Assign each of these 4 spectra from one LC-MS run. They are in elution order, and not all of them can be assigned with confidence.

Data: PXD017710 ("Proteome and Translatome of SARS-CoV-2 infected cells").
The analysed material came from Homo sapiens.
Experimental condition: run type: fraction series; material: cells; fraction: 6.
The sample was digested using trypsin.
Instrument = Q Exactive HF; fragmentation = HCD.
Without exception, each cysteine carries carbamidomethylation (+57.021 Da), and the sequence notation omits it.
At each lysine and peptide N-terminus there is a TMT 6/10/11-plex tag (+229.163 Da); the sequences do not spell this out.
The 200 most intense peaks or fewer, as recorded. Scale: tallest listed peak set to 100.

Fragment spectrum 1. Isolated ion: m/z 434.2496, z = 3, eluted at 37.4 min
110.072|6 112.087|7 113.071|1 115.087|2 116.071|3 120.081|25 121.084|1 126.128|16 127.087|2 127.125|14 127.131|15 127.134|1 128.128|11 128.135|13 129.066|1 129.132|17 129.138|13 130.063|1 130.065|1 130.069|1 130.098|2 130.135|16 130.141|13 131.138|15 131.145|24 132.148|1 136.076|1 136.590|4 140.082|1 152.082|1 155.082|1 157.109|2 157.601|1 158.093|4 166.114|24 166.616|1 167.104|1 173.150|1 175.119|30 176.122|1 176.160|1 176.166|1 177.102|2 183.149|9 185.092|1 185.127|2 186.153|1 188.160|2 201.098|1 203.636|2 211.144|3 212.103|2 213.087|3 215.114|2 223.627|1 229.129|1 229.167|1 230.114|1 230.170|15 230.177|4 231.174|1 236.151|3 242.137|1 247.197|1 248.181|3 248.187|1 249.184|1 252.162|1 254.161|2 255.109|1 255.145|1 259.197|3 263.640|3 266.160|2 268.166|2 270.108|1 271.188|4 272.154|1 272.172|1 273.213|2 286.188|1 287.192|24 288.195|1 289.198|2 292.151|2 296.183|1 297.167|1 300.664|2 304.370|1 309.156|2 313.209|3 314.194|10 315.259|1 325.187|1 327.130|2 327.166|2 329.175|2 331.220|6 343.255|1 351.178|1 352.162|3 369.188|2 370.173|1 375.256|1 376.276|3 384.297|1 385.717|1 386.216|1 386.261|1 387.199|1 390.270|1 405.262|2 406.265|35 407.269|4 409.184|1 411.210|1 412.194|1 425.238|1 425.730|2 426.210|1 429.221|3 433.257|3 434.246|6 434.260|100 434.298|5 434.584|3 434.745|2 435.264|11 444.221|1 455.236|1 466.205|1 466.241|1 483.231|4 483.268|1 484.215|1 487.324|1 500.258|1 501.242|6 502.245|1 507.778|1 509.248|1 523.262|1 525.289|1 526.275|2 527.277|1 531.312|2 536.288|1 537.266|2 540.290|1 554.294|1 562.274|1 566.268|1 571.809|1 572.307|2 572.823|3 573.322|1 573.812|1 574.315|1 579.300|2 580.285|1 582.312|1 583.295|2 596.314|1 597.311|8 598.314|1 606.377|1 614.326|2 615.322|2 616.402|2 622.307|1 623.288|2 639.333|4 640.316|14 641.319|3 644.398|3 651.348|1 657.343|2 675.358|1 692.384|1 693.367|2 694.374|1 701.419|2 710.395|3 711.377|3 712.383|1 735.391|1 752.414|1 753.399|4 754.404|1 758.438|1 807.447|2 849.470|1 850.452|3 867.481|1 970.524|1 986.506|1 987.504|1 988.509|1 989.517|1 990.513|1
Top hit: GFPLGGPDRR
Posterior probability: 0.99
Alternative assignments: none
Elemental formula: C55[13C]4H94N17[15N]O15
Theoretical neutral mass: 1299.7251 Da
Explained peaks: 112.087 (immonium R-NH3), 120.081 (immonium F), 121.084 (immonium F iso1), 126.128 (reporter), 127.087 (int(GP-CO)), 127.125 (reporter), 127.131 (reporter), 127.134 (reporter), 128.128 (reporter), 128.135 (reporter), 129.132 (reporter), 129.138 (reporter), 130.135 (reporter), 130.141 (reporter), 131.138 (reporter), 131.145 (reporter), 132.148 (reporter iso1), 155.082 (int(GP)), 157.109 (y1-H2O), 157.601 (y2-NH3^2), 158.093 (y1-NH3), 166.114 (y2^2), 166.616 (y2^2 iso1), 175.119 (y1), 176.122 (y1 iso1), 183.149 (int(PL-CO)), 185.092 (int(PD-CO)), 211.144 (int(PL)), 212.103 (int(GGP)), 213.087 (int(PD)), 215.114 (y3-NH3^2), 223.627 (y3^2), 230.170 (cleaved tag), 231.174 (cleaved tag iso1), 259.197 (a1), 263.640 (y4-NH3^2), 268.166 (int(PLG)), 270.108 (int(GPD)), 272.154 (y4^2), 287.192 (b1), 288.195 (b1 iso1), 292.151 (y5-NH3^2), 300.664 (y5^2), 313.209 (y2-H2O), 314.194 (y2-NH3), 325.187 (int(PLGG)), 327.130 (int(GGPD)), 329.175 (y6^2), 331.220 (y2), 369.188 (int(PDR)), 385.717 (y7^2), 406.265 (a2), 407.269 (a2 iso1), 425.238 (y8-H2O^2), 425.730 (y8-NH3^2), 426.210 (int(GPDR)), 429.221 (y3-NH3), 434.246 (precursor^3), 434.584 (precursor^3 iso1), 507.778 (y9^2), 525.289 (y4-H2O), 526.275 (y4-NH3), 527.277 (y4-NH3 iso1), 531.312 (b3), 537.266 (int(PLGGPD)), 582.312 (y5-H2O), 583.295 (y5-NH3), 616.402 (a4), 639.333 (y6-H2O), 640.316 (y6-NH3), 641.319 (y6-NH3 iso1), 644.398 (b4), 657.343 (y6), 701.419 (b5), 752.414 (y7-H2O), 753.399 (y7-NH3), 754.404 (y7-NH3 iso1), 758.438 (b6), 849.470 (y8-H2O), 850.452 (y8-NH3), 867.481 (y8), 970.524 (b8)

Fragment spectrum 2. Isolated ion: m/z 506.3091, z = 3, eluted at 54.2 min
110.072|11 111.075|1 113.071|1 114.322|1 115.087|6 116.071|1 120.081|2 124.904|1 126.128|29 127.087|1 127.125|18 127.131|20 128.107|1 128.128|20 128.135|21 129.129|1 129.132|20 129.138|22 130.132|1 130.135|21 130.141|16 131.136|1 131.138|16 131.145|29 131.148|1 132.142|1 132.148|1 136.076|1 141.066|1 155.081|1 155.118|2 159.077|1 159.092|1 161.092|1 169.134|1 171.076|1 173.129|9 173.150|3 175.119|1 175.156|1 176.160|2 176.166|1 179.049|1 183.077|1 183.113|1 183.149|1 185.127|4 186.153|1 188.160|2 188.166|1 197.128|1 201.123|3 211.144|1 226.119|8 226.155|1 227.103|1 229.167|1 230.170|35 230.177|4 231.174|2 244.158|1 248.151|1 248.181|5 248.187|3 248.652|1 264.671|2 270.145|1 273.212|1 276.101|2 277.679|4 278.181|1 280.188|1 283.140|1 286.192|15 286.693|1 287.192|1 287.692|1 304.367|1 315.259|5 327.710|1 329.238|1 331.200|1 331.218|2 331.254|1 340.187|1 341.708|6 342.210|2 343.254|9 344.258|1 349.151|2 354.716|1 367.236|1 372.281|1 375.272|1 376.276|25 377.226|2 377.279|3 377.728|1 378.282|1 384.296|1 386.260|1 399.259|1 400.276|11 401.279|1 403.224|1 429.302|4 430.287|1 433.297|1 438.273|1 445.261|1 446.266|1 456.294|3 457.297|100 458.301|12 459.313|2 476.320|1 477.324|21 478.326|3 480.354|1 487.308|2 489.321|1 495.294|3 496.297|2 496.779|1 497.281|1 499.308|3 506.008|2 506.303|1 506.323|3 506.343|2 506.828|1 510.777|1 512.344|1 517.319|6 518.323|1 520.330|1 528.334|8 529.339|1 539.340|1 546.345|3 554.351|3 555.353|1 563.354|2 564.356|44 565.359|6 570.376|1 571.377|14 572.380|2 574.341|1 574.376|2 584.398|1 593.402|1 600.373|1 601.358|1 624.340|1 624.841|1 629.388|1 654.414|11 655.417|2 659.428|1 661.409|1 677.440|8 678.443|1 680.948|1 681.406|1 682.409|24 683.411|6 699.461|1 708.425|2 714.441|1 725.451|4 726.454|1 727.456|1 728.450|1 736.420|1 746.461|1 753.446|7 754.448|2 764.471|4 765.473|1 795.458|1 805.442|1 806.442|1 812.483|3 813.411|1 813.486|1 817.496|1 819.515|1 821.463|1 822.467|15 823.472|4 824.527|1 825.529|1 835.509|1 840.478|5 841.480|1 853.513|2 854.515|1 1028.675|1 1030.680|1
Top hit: LGGPQASLSTK
Posterior probability: 0.99
Alternative assignments: none
Elemental formula: C61[13C]8H119N15[15N]2O20
Theoretical neutral mass: 1515.9026 Da
Explained peaks: 126.128 (reporter), 127.087 (int(GP-CO)), 127.125 (reporter), 127.131 (reporter), 128.128 (reporter), 128.135 (reporter), 129.129 (reporter), 129.132 (reporter), 129.138 (reporter), 130.132 (reporter), 130.135 (reporter), 130.141 (reporter), 131.136 (reporter), 131.138 (reporter), 131.145 (reporter), 131.148 (reporter), 132.142 (reporter iso1), 132.148 (reporter iso1), 141.066 (int(AS-H2O)), 155.081 (int(GP)), 159.077 (int(AS)), 173.129 (int(SL-CO)), 183.113 (int(SL-H2O)), 201.123 (int(SL)), 226.119 (int(PQ)), 230.170 (cleaved tag), 231.174 (cleaved tag iso1), 283.140 (int(GPQ)), 315.259 (a1), 343.254 (b1), 344.258 (b1 iso1), 372.281 (a2), 376.276 (y1), 377.279 (y1 iso1), 378.282 (y1 iso2), 400.276 (b2), 401.279 (b2 iso1), 429.302 (a3), 457.297 (b3), 458.301 (b3 iso1), 459.313 (y2-H2O), 477.324 (y2), 478.326 (y2 iso1), 546.345 (y3-H2O), 554.351 (b4), 555.353 (b4 iso1), 564.356 (y3), 565.359 (y3 iso1), 654.414 (a5), 655.417 (a5 iso1), 659.428 (y4-H2O), 677.440 (y4), 678.443 (y4 iso1), 682.409 (b5), 683.411 (b5 iso1), 725.451 (a6), 726.454 (a6 iso1), 727.456 (a6 iso2), 736.420 (b6-NH3), 746.461 (y5-H2O), 753.446 (b6), 754.448 (b6 iso1), 764.471 (y5), 765.473 (y5 iso1), 812.483 (a7), 813.486 (a7 iso1), 817.496 (y6-H2O), 822.467 (b7-H2O), 823.472 (b7-H2O iso1), 835.509 (y6), 840.478 (b7), 841.480 (b7 iso1)

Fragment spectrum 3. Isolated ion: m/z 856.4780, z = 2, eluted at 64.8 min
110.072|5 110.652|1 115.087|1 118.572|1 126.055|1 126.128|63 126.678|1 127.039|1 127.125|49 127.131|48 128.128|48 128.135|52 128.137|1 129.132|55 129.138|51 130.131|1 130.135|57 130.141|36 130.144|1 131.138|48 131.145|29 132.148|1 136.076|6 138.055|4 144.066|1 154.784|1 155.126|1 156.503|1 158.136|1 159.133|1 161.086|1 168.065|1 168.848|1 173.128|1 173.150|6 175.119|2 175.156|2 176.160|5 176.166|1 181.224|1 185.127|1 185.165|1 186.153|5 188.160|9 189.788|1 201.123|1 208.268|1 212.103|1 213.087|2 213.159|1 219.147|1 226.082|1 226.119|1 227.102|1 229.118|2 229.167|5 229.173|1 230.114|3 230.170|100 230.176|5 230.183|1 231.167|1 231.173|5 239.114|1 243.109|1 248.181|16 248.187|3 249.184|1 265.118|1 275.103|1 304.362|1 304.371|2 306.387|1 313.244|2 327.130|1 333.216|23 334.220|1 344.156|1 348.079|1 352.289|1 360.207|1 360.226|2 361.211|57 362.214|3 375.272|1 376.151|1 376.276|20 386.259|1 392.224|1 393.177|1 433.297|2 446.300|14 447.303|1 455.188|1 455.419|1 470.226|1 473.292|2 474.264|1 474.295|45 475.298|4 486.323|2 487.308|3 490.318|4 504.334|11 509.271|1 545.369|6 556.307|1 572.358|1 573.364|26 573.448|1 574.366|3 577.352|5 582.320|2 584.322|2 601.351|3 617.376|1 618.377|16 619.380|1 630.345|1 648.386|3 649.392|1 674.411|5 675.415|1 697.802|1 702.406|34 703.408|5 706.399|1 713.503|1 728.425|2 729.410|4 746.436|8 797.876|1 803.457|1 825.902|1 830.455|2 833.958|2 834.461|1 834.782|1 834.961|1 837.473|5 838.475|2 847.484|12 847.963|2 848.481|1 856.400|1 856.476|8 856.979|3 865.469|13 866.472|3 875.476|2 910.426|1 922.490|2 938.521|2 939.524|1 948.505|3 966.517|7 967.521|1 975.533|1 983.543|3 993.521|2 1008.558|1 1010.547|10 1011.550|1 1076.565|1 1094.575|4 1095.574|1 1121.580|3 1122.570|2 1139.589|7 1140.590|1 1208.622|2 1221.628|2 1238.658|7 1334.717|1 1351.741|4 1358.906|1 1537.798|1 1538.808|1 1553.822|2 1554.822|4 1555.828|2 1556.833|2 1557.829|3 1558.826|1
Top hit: MLVEYTQNQK
Posterior probability: 0.99
Alternative assignments: none
Elemental formula: C70[13C]8H128N16[15N]2O22S
Theoretical neutral mass: 1710.9380 Da
Explained peaks: 126.128 (reporter), 127.125 (reporter), 127.131 (reporter), 128.128 (reporter), 128.135 (reporter), 128.137 (reporter), 129.132 (reporter), 129.138 (reporter), 130.131 (reporter), 130.135 (reporter), 130.141 (reporter), 130.144 (reporter), 131.138 (reporter), 131.145 (reporter), 132.148 (reporter iso1), 136.076 (immonium Y), 185.165 (int(LV-CO)), 201.123 (int(VE-CO)), 212.103 (int(TQ-H2O)), 213.159 (int(LV)), 229.118 (int(VE)), 230.114 (int(TQ)), 230.170 (cleaved tag), 243.109 (int(QN)), 265.118 (int(YT)), 333.216 (a1), 334.220 (a1 iso1), 344.156 (int(TQN)), 361.211 (b1), 362.214 (b1 iso1), 376.276 (y1), 393.177 (int(YTQ)), 446.300 (a2), 447.303 (a2 iso1), 474.295 (b2), 475.298 (b2 iso1), 486.323 (y2-H2O), 487.308 (y2-NH3), 504.334 (y2), 545.369 (a3), 573.364 (b3), 574.366 (b3 iso1), 601.351 (y3-NH3), 618.377 (y3), 619.380 (y3 iso1), 674.411 (a4), 675.415 (a4 iso1), 702.406 (b4), 703.408 (b4 iso1), 728.425 (y4-H2O), 729.410 (y4-NH3), 746.436 (y4), 830.455 (y5-NH3), 837.473 (a5), 838.475 (a5 iso1), 847.484 (y5), 847.963 (precursor-NH3^2), 848.481 (y5 iso1), 856.476 (precursor^2), 856.979 (precursor^2 iso1), 865.469 (b5), 866.472 (b5 iso1), 938.521 (a6), 939.524 (a6 iso1), 948.505 (b6-H2O), 966.517 (b6), 967.521 (b6 iso1), 993.521 (y6-NH3), 1010.547 (y6), 1011.550 (y6 iso1), 1076.565 (b7-H2O), 1094.575 (b7), 1095.574 (b7 iso1), 1121.580 (y7-H2O), 1122.570 (y7-NH3), 1139.589 (y7), 1140.590 (y7 iso1), 1208.622 (b8), 1221.628 (y8-NH3), 1238.658 (y8), 1334.717 (y9-NH3), 1351.741 (y9)

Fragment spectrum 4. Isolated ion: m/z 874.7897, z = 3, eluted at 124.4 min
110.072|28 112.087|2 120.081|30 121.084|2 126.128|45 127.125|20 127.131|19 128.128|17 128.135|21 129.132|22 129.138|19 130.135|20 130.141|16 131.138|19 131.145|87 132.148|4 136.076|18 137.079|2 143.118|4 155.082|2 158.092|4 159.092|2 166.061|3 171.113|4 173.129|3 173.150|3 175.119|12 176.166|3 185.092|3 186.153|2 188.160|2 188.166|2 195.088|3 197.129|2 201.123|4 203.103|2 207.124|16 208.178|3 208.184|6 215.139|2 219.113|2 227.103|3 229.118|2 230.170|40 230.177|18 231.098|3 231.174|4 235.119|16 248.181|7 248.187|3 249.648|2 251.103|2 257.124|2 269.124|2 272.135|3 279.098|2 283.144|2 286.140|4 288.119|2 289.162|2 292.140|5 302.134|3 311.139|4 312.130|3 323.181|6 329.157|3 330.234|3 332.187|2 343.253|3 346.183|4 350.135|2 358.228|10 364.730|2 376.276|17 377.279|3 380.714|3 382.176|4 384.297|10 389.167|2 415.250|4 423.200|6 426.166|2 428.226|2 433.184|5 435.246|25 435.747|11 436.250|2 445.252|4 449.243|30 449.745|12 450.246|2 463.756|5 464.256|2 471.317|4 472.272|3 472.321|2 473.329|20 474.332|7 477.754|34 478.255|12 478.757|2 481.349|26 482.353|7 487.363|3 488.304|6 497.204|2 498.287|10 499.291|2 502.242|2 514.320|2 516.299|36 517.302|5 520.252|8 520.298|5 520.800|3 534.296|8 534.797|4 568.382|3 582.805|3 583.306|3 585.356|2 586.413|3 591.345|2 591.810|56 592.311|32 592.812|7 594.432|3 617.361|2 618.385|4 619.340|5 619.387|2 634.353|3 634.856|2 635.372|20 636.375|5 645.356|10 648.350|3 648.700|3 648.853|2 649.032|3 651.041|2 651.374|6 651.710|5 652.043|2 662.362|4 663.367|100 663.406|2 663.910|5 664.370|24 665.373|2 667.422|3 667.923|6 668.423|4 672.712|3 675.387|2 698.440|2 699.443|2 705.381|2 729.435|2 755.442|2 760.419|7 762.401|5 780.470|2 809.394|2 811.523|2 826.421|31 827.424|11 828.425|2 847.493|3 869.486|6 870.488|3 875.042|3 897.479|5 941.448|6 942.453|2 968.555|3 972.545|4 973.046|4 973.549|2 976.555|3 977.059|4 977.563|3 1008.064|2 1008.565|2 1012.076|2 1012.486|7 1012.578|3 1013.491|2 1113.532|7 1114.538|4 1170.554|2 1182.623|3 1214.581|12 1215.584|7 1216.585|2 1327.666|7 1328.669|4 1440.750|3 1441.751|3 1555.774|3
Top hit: QGTFPHGIDILTTADYFAVGNR
Posterior probability: 0.80
Alternative assignments: QGTFPHGIDILTTADFYAVGNR - 0.10; QGTFPHGIDILTTADYAFVGNR - 0.10
The peaks leave doubt about the order of one residue pair.
Explained peaks (best match): 110.072 (immonium H), 112.087 (immonium R-NH3), 120.081 (immonium F), 121.084 (immonium F iso1), 126.128 (reporter), 127.125 (reporter), 127.131 (reporter), 128.128 (reporter), 128.135 (reporter), 129.132 (reporter), 129.138 (reporter), 130.135 (reporter), 130.141 (reporter), 131.138 (reporter), 131.145 (reporter), 132.148 (reporter iso1), 136.076 (immonium Y), 137.079 (immonium Y iso1), 143.118 (int(GI-CO)), 158.092 (y1-NH3), 171.113 (int(GI)), 175.119 (y1), 185.092 (int(TT-H2O)), 195.088 (int(HG)), 197.129 (int(LT-H2O)), 201.123 (int(ID-CO)), 203.103 (int(TT)), 207.124 (int(PH-CO)), 215.139 (int(LT)), 219.113 (int(FA)), 229.118 (int(ID)), 230.170 (cleaved tag), 231.174 (cleaved tag iso1), 235.119 (int(PH)), 251.103 (int(DY-CO)), 272.135 (y2-NH3), 279.098 (int(DY)), 283.144 (int(YF-CO)), 286.140 (int(GID)), 288.119 (int(TAD)), 289.162 (y2), 292.140 (int(PHG)), 311.139 (int(YF)), 329.157 (y3-NH3), 330.234 (a1), 346.183 (y3), 350.135 (int(ADY)), 358.228 (b1), 382.176 (int(YFA)), 389.167 (int(TTAD)), 415.250 (b2), 423.200 (int(HGID)), 426.166 (int(DYF)), 428.226 (y4-NH3), 445.252 (y4), 449.243 (b6^2), 449.745 (b6^2 iso1), 450.246 (b6^2 iso2), 477.754 (b7^2), 478.255 (b7^2 iso1), 478.757 (b7^2 iso2), 488.304 (a3), 497.204 (int(ADYF)), 498.287 (b3-H2O), 499.291 (b3-H2O iso1), 516.299 (b3), 517.302 (b3 iso1), 520.252 (int(PHGID)), 534.296 (b8^2), 534.797 (b8^2 iso1), 582.805 (b9-H2O^2), 583.306 (b9-H2O^2 iso1), 591.810 (b9^2), 592.311 (b9^2 iso1), 592.812 (b9^2 iso2), 635.372 (a4), 636.375 (a4 iso1), 645.356 (b4-H2O), 648.350 (b10^2), 648.853 (b10^2 iso1), 663.367 (b4), 664.370 (b4 iso1), 665.373 (b4 iso2), 760.419 (b5), 809.394 (y7-NH3), 826.421 (y7), 827.424 (y7 iso1), 828.425 (y7 iso2), 869.486 (a6), 870.488 (a6 iso1), 897.479 (b6), 941.448 (y8), 942.453 (y8 iso1), 1012.486 (y9), 1013.491 (y9 iso1), 1113.532 (y10), 1114.538 (y10 iso1), 1214.581 (y11), 1215.584 (y11 iso1), 1216.585 (y11 iso2), 1327.666 (y12), 1328.669 (y12 iso1), 1440.750 (y13), 1441.751 (y13 iso1), 1555.774 (y14)
Probably mixed in: GAVGALLVYDIAK (2+), giving 376.276 (y1), 514.320 (b4), 585.356 (b5), 698.440 (b6), 811.523 (b7)